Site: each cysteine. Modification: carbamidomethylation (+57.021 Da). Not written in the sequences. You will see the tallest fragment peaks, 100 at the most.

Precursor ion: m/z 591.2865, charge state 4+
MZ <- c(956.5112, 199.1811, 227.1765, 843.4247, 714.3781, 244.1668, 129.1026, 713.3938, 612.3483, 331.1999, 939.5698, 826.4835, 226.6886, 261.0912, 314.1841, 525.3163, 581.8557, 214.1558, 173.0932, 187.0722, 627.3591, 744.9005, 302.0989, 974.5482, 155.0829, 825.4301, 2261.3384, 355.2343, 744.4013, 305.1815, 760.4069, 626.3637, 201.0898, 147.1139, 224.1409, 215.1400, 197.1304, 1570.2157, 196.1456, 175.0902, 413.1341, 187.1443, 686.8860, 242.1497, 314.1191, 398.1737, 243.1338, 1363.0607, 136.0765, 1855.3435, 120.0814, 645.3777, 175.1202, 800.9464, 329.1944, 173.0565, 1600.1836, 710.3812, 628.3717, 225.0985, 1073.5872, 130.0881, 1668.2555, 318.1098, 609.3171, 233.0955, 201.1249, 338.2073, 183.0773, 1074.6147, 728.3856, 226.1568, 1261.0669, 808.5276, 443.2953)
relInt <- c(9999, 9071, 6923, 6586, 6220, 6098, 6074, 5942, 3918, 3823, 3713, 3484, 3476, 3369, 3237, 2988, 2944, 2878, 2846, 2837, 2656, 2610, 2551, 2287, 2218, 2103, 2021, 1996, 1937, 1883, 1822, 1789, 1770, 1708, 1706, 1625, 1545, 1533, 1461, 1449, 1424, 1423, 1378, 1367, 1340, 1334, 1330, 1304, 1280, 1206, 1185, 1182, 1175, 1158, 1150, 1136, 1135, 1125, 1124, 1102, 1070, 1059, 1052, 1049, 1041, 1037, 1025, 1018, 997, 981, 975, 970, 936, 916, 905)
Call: EAMEDGEIDGNKVTLDW[Oxidation]AKPK
How sure: 90%
Molecular formula: C101H160N26O37S; Mass error: +0.4 ppm; Intensity explained: 29%; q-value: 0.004; Organism: Homo sapiens; Order not fixed by the main ion series: E1-A2, M3-E7, G10-V13, T14-L15, A18-K19
Labelled peaks: y1-H2O 129.1026, y1-NH3 130.0881, y1 147.1139, a2 173.0932, b2-H2O 183.0773, b2 201.0898, y2-H2O 226.1568, y2 244.1668, int EDG 302.0989, b3-H2O 314.1191, y3-NH3 355.2343, y4 443.2953, y5 645.3777, y12++ 686.8860, y13++ 744.4013, y13++ 13C 744.9005, y6 760.4069, y14++ 800.9464, y8-H2O 956.5112, y8 974.5482

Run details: Organism(s): Homo sapiens. Protein digestion was performed with trypsin. The fragmentation method was HCD, and the measurements were made on Orbitrap Exploris 480.